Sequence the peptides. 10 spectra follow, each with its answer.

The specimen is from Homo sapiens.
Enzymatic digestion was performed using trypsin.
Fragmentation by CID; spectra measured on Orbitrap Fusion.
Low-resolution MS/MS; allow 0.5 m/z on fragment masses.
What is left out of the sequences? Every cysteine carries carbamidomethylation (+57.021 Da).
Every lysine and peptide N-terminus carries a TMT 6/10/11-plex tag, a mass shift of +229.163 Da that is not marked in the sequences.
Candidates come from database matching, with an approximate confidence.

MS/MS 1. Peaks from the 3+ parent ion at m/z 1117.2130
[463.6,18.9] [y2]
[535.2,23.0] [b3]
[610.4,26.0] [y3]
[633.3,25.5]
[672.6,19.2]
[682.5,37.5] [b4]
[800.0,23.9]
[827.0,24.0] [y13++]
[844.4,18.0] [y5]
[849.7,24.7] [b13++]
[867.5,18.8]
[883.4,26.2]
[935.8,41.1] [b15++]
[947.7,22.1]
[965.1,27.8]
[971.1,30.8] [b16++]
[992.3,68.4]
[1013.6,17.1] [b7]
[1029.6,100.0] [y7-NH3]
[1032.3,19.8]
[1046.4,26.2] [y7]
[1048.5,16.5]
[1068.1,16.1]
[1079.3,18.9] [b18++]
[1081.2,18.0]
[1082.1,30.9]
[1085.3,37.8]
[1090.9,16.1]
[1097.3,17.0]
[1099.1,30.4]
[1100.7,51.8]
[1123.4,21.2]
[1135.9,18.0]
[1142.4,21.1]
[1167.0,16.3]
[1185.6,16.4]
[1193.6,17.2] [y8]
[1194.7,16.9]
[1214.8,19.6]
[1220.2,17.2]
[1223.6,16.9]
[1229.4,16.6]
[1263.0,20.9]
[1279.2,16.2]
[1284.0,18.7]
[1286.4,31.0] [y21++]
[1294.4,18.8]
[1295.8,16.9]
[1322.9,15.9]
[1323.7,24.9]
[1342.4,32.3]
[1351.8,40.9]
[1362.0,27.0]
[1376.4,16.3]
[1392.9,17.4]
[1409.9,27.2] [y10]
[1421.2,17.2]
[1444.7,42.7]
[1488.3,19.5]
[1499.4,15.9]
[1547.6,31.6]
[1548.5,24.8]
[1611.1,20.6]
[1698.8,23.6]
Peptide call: SFAFPSFLEEDVVDGADTFDSSFFSK (prob. 0.99)
From protein: Inactive rhomboid protein 2 (RHBDF2, Q6PJF5)

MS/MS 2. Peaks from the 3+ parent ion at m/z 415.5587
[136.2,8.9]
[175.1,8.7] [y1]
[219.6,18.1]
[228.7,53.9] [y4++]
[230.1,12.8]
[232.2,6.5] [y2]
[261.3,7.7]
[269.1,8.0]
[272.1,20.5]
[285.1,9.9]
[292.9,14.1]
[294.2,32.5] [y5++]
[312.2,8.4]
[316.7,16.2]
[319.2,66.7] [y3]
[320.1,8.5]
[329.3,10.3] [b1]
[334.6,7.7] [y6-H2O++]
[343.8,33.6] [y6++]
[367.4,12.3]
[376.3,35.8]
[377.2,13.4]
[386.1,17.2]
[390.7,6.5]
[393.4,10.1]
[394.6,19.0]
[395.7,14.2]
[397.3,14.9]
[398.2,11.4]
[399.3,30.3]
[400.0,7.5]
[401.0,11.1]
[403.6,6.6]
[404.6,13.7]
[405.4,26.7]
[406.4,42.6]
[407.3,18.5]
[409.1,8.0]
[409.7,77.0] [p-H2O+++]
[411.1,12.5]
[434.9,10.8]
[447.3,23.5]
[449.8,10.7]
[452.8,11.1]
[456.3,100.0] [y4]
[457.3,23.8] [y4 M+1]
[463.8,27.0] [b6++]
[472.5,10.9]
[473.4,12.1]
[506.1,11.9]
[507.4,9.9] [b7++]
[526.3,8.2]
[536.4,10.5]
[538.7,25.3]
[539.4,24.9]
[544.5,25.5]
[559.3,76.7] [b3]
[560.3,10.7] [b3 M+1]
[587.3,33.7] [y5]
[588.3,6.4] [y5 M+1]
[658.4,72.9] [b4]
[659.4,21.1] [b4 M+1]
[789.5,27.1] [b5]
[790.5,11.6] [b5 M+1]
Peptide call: VTEVMHSGR (prob. 0.99)
From protein: Dedicator of cytokinesis protein 9 (DOCK9, Q9BZ29)

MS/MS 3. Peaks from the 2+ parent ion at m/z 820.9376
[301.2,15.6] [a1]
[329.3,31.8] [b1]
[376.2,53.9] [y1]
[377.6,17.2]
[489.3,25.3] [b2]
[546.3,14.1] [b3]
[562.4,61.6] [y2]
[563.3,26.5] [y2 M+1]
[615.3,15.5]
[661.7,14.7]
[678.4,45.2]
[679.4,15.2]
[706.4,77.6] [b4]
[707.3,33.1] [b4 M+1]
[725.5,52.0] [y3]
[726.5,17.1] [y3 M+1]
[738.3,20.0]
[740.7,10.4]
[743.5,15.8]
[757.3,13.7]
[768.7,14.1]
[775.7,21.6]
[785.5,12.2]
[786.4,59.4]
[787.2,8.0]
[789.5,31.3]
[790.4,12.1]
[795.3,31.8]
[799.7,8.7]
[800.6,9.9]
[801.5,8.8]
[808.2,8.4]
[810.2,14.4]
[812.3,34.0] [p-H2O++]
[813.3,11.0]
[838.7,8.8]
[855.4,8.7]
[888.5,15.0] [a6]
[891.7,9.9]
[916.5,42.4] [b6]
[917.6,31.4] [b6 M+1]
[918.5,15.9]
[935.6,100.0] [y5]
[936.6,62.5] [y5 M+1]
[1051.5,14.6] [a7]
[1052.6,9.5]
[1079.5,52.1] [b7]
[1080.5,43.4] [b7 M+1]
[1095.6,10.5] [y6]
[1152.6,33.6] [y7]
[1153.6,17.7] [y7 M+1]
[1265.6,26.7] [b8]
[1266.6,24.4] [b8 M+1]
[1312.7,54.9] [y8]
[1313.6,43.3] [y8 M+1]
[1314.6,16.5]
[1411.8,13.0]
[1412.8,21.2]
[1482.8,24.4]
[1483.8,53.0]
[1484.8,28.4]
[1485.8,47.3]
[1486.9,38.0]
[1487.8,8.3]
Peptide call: VCGCPLYWK (prob. 0.99)
From protein: Serine/threonine-protein phosphatase 2A regulatory subunit B'' subunit alpha (PPP2R3A, Q06190)

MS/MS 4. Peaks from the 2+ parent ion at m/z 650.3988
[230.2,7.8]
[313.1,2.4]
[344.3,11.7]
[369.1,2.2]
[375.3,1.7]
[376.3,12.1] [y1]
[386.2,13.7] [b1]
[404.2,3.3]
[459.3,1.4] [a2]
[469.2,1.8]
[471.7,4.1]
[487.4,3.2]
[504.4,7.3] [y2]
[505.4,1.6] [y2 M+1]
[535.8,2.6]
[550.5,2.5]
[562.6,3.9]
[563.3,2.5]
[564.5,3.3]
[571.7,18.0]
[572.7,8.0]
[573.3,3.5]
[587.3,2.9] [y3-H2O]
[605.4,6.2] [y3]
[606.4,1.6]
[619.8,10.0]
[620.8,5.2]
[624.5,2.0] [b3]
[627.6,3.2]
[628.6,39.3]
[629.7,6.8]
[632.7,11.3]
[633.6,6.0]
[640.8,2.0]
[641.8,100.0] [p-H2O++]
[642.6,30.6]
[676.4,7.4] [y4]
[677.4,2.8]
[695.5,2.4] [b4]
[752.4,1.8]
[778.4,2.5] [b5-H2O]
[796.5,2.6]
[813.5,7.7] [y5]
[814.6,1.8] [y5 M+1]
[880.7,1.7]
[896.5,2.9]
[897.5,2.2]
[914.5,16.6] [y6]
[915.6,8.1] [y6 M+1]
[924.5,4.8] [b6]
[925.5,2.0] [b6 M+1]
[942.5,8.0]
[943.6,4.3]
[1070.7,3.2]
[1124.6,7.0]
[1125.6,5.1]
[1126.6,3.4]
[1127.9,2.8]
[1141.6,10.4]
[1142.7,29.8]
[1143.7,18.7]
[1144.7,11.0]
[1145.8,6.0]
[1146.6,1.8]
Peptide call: RTHATQK (prob. 0.99)
From protein: Proton-coupled zinc antiporter SLC30A1 (SLC30A1, Q9Y6M5)

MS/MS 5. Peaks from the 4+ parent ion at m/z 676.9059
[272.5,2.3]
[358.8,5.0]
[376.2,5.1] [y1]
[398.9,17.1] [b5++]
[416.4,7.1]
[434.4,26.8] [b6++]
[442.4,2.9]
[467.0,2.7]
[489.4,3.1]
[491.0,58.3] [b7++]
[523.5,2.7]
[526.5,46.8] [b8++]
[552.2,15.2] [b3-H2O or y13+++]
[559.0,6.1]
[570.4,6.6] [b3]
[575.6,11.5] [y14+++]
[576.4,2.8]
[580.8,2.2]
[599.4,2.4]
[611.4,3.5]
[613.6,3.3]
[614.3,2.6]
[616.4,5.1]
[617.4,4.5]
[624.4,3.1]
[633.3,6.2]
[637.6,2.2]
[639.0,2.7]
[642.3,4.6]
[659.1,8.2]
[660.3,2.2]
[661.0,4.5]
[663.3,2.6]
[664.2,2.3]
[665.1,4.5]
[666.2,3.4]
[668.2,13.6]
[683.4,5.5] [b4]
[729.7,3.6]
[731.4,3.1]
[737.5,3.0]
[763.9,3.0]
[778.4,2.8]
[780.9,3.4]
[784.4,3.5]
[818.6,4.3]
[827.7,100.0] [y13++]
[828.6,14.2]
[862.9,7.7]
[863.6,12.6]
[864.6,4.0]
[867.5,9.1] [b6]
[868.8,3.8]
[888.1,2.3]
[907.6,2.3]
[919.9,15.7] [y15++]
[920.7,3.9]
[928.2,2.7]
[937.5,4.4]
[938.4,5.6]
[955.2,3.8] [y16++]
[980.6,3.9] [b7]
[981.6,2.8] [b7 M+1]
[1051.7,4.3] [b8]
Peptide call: NPEILAIAPVLLDALTDPSRK (prob. 0.99)
From protein: Stalled ribosome sensor GCN1 (GCN1, Q92616)

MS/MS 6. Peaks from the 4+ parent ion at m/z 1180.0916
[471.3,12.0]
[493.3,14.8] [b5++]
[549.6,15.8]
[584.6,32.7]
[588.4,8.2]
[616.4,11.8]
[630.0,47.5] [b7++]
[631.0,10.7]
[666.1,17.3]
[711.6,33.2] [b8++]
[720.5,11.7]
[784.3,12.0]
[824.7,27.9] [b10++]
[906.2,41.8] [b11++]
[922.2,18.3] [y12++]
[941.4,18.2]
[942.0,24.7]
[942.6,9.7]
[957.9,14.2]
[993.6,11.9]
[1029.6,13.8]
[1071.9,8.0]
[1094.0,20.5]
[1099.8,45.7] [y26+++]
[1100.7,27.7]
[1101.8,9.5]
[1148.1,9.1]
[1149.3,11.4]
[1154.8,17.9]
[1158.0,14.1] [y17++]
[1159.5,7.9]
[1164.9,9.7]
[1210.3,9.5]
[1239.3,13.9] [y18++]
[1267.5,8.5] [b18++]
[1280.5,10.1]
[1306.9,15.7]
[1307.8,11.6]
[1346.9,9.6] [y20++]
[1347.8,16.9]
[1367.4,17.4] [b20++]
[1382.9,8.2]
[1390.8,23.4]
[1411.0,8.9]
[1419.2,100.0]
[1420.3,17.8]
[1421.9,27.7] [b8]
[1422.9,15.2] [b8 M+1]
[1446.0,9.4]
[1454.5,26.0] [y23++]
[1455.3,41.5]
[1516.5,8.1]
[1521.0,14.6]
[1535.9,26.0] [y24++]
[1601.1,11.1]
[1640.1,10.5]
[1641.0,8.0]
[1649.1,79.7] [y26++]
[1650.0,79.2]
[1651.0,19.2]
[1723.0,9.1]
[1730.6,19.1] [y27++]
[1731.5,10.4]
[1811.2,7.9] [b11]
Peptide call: KSPLTICYPEYAGSNTYEEAAAYIQCQFEDLNKR (prob. 0.90)
From protein: Guanine nucleotide-binding protein G(i) subunit alpha-1 (GNAI1, P63096)

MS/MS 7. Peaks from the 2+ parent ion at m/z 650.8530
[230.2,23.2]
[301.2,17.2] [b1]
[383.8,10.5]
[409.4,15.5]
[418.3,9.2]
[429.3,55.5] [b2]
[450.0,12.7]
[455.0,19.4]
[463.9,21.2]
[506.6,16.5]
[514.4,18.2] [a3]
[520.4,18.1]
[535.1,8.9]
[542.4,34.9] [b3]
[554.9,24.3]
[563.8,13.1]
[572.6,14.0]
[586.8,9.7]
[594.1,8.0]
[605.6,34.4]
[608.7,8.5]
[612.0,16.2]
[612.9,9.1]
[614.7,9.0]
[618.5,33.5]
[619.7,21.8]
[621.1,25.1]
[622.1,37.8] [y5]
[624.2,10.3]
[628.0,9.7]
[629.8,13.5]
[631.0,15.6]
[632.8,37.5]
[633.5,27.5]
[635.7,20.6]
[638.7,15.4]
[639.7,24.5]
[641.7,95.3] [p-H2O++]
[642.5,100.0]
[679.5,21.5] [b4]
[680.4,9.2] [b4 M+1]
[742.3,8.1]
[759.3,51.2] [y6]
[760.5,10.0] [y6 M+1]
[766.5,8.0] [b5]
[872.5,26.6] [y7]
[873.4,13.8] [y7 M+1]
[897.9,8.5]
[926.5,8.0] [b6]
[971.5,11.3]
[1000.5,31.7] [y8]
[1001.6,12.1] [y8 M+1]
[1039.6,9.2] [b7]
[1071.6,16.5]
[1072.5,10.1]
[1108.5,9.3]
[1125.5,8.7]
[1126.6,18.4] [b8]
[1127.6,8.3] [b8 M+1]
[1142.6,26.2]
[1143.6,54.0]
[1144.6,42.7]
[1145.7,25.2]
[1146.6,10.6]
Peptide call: AQIHSCISR (prob. 0.99)
From protein: Nuclear receptor coactivator 4 (NCOA4, Q13772)

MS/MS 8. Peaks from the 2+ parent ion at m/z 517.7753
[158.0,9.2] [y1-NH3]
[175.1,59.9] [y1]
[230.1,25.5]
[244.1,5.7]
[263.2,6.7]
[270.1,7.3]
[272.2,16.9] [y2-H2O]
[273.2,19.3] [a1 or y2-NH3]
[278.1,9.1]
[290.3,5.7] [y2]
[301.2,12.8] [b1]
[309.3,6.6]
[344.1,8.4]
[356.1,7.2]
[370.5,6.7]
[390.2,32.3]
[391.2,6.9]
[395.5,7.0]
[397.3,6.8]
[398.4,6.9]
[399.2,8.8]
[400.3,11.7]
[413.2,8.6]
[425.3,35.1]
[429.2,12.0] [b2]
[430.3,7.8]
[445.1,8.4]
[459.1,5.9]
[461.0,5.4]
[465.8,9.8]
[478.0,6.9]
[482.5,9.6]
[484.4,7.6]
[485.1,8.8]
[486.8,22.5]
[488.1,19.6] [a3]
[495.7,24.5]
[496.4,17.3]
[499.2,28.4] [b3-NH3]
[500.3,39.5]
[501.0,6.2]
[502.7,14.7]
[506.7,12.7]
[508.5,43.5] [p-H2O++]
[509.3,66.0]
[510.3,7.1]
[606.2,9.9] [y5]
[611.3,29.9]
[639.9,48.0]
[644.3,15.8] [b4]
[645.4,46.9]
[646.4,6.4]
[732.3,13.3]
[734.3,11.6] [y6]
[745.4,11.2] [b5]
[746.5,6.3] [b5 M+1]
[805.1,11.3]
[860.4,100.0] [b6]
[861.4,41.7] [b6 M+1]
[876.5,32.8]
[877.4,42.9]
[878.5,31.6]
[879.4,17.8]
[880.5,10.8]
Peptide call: AQSQTDR (prob. 0.90)
From protein: HLA class I histocompatibility antigen, A alpha chain (HLA-A, P04439)

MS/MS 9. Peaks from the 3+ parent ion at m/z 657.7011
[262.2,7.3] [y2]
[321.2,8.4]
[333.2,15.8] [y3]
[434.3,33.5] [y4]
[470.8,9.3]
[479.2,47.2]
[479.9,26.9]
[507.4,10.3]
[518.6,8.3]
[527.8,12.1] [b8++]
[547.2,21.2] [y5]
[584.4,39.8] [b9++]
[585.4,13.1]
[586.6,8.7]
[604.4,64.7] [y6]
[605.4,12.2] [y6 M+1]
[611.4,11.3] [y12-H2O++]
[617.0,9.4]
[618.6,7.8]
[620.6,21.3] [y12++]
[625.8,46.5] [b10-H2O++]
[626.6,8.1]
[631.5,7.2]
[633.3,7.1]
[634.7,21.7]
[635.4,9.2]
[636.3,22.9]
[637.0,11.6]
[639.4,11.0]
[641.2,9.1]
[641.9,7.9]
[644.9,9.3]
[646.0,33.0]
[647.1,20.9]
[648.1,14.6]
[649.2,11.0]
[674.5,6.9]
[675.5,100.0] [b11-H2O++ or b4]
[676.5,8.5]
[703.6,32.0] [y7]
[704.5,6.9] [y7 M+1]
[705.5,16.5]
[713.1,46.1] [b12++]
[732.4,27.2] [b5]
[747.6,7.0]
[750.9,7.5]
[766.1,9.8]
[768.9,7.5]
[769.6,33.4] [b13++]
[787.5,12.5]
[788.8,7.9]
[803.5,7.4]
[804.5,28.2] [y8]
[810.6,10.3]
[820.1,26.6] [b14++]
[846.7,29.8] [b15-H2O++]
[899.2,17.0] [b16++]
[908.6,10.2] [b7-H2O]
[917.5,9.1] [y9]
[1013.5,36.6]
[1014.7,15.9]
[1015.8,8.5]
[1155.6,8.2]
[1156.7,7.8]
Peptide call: TIACGPPQLTVGLTASR (prob. 0.98)
From protein: KN motif and ankyrin repeat domain-containing protein 1 (KANK1, Q14678)

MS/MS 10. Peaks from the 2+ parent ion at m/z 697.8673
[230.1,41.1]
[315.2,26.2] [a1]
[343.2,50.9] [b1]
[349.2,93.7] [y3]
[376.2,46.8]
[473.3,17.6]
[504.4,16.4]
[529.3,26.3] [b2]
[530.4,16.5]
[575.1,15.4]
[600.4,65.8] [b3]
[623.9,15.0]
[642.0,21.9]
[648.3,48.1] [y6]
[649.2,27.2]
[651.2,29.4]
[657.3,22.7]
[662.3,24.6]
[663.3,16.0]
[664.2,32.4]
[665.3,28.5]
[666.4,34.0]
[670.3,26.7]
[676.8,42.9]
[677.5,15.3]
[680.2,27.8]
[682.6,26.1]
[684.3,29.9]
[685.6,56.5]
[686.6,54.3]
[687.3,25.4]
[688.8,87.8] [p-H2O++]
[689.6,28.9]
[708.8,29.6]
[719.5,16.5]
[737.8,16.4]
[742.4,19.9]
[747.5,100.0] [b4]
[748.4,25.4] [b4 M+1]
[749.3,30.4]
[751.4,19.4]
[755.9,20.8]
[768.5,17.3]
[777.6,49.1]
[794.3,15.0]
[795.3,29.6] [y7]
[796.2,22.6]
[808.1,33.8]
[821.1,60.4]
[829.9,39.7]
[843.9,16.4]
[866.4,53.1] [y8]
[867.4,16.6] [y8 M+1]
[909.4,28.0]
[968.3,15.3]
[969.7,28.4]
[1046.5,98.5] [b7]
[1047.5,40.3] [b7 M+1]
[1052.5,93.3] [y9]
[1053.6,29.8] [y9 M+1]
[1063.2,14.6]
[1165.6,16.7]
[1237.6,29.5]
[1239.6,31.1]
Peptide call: LWAFPSDSSR (prob. 0.99)
From protein: HMG box transcription factor BBX (BBX, Q8WY36)